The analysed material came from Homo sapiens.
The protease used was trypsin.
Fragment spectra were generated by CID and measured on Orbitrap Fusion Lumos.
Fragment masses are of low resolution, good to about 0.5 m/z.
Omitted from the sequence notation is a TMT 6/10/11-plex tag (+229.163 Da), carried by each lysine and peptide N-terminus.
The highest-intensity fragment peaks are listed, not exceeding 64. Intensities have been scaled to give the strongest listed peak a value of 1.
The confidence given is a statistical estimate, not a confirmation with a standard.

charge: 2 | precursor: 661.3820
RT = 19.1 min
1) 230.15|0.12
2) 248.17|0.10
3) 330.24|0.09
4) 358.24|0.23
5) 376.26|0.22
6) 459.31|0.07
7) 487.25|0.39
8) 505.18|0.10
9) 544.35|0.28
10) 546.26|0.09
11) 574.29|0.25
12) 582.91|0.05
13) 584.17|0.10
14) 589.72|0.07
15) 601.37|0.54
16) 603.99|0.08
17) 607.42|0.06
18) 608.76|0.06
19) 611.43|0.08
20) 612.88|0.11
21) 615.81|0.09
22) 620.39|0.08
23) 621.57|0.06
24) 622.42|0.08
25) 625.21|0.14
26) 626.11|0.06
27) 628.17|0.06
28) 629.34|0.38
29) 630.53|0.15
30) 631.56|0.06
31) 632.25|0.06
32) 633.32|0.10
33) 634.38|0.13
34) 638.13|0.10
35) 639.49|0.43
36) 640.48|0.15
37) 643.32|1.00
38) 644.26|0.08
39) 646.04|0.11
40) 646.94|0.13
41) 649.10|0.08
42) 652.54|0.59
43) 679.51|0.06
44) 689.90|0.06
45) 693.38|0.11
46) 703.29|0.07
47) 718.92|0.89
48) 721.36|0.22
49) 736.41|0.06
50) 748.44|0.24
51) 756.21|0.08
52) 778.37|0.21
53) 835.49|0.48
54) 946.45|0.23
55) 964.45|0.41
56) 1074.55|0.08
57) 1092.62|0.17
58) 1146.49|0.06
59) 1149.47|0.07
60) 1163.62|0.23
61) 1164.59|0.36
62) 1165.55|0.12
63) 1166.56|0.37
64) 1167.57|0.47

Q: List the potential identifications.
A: QESFGPAK, 0.99

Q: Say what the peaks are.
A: 330.24 -> a1 | 358.24 -> b1 | 376.26 -> y1 | 459.31 -> a2 | 487.25 -> b2 | 544.35 -> y3 | 546.26 -> a3 | 574.29 -> b3 | 601.37 -> y4 | 652.54 -> p-H2O(2+) | 693.38 -> a4 | 703.29 -> b4-H2O | 721.36 -> b4 | 748.44 -> y5 | 778.37 -> b5 | 835.49 -> y6 | 946.45 -> b7 | 964.45 -> y7